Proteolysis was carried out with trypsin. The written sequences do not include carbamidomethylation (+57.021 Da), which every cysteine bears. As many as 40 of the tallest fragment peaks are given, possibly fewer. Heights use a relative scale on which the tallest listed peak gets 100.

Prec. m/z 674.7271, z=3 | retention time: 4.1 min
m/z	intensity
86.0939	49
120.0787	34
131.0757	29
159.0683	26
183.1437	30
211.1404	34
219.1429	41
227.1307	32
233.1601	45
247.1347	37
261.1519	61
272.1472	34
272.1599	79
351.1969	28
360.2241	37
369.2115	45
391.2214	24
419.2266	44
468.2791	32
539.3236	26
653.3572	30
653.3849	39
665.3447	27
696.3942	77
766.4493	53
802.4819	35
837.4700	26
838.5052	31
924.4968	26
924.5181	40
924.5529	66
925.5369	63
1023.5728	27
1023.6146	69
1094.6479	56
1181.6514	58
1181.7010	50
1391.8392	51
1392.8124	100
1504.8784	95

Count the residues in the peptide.
Peptide length = 20 residues.

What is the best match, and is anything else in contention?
{"SALFVLPLSAVSALNAHALK": "confident, 99%"}

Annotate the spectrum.
86.0939,imm L/I
120.0787,imm F
272.1599,b3
360.2241,internal LFV
369.2115,internal PLSA
419.2266,b4
468.2791,internal PLSAV
539.3236,y5
653.3849,y6
696.3942,y14(2+)
766.4493,y7
802.4819,y16(2+)
837.4700,b17-H2O(2+)
924.5181,y9
1023.6146,y10
1094.6479,y11
1181.6514,y12
1504.8784,y15

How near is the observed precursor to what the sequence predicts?
Compared with the calculated m/z (674.7297), the error amounts to -3.9 ppm.

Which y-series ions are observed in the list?
y5, y6, y7, y9, y10, y11, y12, y14, y15 and y16.

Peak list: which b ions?
b3 and b4.

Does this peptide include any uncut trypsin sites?
The peptide contains none.